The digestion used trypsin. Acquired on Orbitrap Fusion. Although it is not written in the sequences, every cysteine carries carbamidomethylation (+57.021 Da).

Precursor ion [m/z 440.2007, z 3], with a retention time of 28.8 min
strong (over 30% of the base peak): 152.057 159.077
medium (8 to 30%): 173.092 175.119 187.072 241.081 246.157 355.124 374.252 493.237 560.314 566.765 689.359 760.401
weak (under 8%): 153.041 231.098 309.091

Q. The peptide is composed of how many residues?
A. 12 residues in total.

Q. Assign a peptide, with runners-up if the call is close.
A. DAEENAEADKAR
Estimated confidence: 99%

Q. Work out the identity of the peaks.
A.
159.077 → a2
175.119 → y1
187.072 → b2
246.157 → y2
374.252 → y3
493.237 → y9-H2O²⁺
560.314 → y5
566.765 → y10²⁺
689.359 → y6
760.401 → y7

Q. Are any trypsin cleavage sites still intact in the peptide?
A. 1 left uncut: after K10.

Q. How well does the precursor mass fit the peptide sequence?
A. +0.4 ppm, based on a calculated m/z of 440.2005.

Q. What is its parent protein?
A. Chaperone protein DnaK (dnaK, Q5LWJ6, Ruegeria pomeroyi), residues 513 to 524.

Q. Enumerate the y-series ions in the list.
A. y1, y2, y3, y5, y6, y7 and y10.